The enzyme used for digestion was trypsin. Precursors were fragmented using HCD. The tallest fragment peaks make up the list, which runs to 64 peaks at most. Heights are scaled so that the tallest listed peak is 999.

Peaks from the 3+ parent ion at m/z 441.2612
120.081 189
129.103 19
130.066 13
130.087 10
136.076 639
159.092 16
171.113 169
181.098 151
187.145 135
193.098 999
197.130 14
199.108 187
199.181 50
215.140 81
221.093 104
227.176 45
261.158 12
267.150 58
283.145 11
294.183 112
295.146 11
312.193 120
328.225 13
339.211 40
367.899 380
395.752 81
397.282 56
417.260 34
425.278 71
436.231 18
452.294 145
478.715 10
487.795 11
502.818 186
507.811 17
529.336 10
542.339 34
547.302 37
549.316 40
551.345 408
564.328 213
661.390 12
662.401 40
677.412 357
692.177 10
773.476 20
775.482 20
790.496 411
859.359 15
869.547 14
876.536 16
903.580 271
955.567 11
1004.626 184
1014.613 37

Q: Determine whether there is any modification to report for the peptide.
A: No reportable modification.

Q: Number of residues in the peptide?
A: Residues: 12.

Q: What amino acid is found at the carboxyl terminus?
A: That is lysine (K).

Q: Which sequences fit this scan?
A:
1) GYPTLLLFRGGK (very high)

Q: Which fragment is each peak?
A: a2 at 193.098 | imm(Y) at 136.076 | y7 at 790.496 | y10^2 at 551.345 | y10^3 at 367.899 | y6 at 677.412 | y8 at 903.580 | y5 at 564.328 | imm(F) at 120.081 | int PT at 199.108 | y9^2 at 502.818 | y9 at 1004.626 | int PT-28 at 171.113 | int PT-18 at 181.098 | y8^2 at 452.294 | int TL-28 at 187.145 | int PTL at 312.193 | int PTL-18 at 294.183 | b2 at 221.093 | y7^2 at 395.752 | int TL at 215.140 | int PTLL at 425.278 | int LL-28 at 199.181 | int LL at 227.176 | y6^2 at 339.211 | y5-17 at 547.302 | y4 at 417.260 | y10-18^2 at 542.339 | y7-17 at 773.476 | y1-18 at 129.103 | int TL-18 at 197.130 | int TLL at 328.225 | y3 at 261.158 | parent^2 at 661.390 | y1-17 at 130.087